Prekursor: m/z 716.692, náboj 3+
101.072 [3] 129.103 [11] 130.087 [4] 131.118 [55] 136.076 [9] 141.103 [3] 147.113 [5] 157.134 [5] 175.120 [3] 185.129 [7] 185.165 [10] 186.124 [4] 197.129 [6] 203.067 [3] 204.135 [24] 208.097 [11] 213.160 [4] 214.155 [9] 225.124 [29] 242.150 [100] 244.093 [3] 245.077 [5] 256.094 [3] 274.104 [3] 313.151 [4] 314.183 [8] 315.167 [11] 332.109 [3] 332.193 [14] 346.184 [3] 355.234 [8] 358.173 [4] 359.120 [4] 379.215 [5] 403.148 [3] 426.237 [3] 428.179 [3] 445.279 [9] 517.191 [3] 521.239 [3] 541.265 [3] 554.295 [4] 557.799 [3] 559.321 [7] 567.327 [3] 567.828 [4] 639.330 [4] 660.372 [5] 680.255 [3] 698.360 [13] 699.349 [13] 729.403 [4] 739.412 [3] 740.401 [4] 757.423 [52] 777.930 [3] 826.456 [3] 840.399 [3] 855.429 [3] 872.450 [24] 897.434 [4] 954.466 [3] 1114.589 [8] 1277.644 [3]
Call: LQIASDENYK(gg)DPTNLQGK - 0.99
Chemical formula: C91H146N26O34
Calculated mass: 2147.0495 Da
Bonds covered: 12 of 17
Protein: Spectrin alpha chain, non-erythrocytic 1 (SPTAN1, Q13813)
Location: 64-81
Taxon: Homo sapiens
Annotation:
immonium Q	101.072
y1-H2O	129.103
y1-NH3	130.087
immonium Y	136.076
y1	147.113
int IA-CO	157.134
int IA	185.129
y2-H2O	186.124
int SD	203.067
y2	204.135
a2	214.155
b2-NH3	225.124
b2	242.150
int EN	244.093
int DE	245.077
int ASD-H2O	256.094
int ASD	274.104
int PTN	313.151
y3-H2O	314.183
y3-NH3	315.167
int SDE	332.109
y3	332.193
b3	355.234
int K(gg)D	358.173
int DEN	359.120
y7++	379.215
int ASDE	403.148
int PTNL	426.237
int DPTN	428.179
y4	445.279
int YK(gg)D	521.239
int PTNLQ	554.295
y9++	557.799
y5	559.321
y10++	639.330
y6	660.372
y7-H2O	739.412
y7-NH3	740.401
y7	757.423
y8-NH3	855.429
y8	872.450
y9	1114.589
y10	1277.644

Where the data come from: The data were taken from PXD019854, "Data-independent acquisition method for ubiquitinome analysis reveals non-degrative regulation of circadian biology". Sample origin: Homo sapiens. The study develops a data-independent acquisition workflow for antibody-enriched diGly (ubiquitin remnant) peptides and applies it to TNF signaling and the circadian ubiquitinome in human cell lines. Sample details: strain: U2OS; material: cells; treatment: MG132 (proteasome inhibitor); dose: 10 µM; time: 4 h; medium: DMEM with 10% fetal bovine serum; extract: diGly (K-ε-GG) antibody enrichment; fraction: pool P1. The enzyme used for digestion was trypsin. How were the spectra acquired? On Q Exactive, using HCD.